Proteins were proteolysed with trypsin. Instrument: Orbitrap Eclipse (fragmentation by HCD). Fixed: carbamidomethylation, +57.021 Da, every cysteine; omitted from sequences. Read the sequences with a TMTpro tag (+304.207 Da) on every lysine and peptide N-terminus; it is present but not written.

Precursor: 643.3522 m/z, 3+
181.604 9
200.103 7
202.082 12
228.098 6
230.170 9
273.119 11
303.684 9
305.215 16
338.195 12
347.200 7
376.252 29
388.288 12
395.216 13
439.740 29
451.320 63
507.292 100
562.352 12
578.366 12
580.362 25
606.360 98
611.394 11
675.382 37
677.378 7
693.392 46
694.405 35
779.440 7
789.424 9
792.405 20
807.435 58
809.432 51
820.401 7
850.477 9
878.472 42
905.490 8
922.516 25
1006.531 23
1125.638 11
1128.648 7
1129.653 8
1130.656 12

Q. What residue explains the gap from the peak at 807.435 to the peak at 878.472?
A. A residue mass of 71.037, that of alanine (A), matches the observed gap of 71.037.

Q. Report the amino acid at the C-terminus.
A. Lysine, K.

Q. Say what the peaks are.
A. 200.103 -> AQ internal, 202.082 -> SN internal, 273.119 -> SNA internal, 305.215 -> tag ion, 376.252 -> b1, 451.320 -> y1, 507.292 -> b2, 562.352 -> y2-18, 578.366 -> a3, 580.362 -> y2, 606.360 -> b3, 675.382 -> b4-18, 677.378 -> y3-17, 693.392 -> b4, 694.405 -> y3, 779.440 -> a5, 789.424 -> b5-18, 792.405 -> y4-17, 807.435 -> b5, 809.432 -> y4, 850.477 -> a6, 878.472 -> b6, 905.490 -> y5-17, 922.516 -> y5, 1006.531 -> b7

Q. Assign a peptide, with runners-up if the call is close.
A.
- AMVSNAQLDNEK 99%

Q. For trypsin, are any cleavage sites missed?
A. Count: 0.